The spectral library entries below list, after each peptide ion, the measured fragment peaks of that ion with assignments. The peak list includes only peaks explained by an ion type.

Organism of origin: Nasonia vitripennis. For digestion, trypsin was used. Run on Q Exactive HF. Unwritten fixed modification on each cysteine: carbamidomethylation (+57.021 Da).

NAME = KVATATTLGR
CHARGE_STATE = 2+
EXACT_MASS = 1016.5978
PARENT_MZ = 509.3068
# m/z  Relative intensity  Ion
72.08  8.9  Imm-V
84.08  76.3  Imm-K-17
86.10  25.8  Imm-L/I
101.11  14.6  a1
175.12  15.0  y1
200.18  5.0  a2
210.16  7.4  b2-18
211.14  7.0  b2-17
228.17  13.6  b2
271.21  2.8  a3
299.21  5.4  b3
436.25  1.8  y9-18^2
446.27  2.3  y4
500.30  10.5  prec-18^2
547.32  14.0  y5
618.36  18.0  y6
719.40  35.5  y7
772.44  4.6  y8-18
790.44  100.0  y8
889.51  30.5  y9
//
Assignment confidence: secure

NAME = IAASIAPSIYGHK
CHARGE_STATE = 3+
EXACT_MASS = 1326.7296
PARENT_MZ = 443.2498
# m/z  Relative intensity  Ion
110.07  14.3  Imm-H
129.10  100.0  y1-18
130.09  9.5  y1-17
136.08  38.0  Imm-Y
147.11  19.8  y1
157.13  72.2  a2
185.13  61.2  b2
230.11  9.0  int AAS
284.17  7.8  y2
315.20  6.9  a4
325.19  13.0  b4-18
341.19  9.1  y3
343.20  13.3  b4
401.21  20.2  y7^2
504.26  15.9  y4
617.34  8.4  y5
655.32  6.7  int PSIYGH
704.37  13.8  y6
783.42  6.7  y7-18
801.42  58.2  y7
872.46  23.7  y8
//
Assignment confidence: secure

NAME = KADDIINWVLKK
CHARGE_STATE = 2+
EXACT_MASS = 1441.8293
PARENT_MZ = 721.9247
# m/z  Relative intensity  Ion
129.10  100.0  y1-18
130.09  11.9  y1-17
147.11  20.3  y1
159.09  14.9  Imm-W
183.11  9.3  b2-17
200.14  13.2  b2
257.20  5.2  y2-18
275.21  20.2  y2
315.17  7.5  b3
388.29  11.8  y3
430.19  8.5  b4
543.28  5.9  b5
656.36  6.4  b6
657.87  8.6  y11^2
712.92  5.6  prec-18^2
713.41  12.8  prec-17^2
770.40  5.6  b7
787.49  7.3  y6
900.58  9.2  y7
956.48  8.2  b8
1013.66  6.9  y8
1055.55  11.2  b9
1128.69  5.2  y9
1168.62  12.0  b10
1243.70  9.7  y10
1314.74  12.4  y11
//
Assignment confidence: secure